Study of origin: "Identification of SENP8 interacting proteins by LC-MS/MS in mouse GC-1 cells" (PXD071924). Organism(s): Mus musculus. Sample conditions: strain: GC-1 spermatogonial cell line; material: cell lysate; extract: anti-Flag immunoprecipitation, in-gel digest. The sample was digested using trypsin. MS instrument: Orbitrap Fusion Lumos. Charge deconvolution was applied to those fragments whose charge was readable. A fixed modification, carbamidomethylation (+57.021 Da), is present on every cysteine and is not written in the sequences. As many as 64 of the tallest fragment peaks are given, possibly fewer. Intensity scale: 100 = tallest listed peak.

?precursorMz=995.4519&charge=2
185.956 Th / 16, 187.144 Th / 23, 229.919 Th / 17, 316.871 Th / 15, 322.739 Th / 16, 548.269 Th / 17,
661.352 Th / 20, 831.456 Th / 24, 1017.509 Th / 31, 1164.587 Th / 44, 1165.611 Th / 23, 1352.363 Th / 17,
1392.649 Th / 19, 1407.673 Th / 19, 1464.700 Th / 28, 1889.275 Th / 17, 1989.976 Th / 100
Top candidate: SYGM(+15.99)AGGWFGEGILTGNEK
Conf.: strong
Mods: oxidation on M4
Calculated monoisotopic mass: 1988.8938 Da
Explained intensity: 41%
Backbone bonds with an ion: 7 of 18
What each peak is: y5 = 548.269 | y6 = 661.352 | y8 = 831.456 | y10 = 1017.509 | y11 = 1164.587 | y13 = 1407.673 | y14 = 1464.700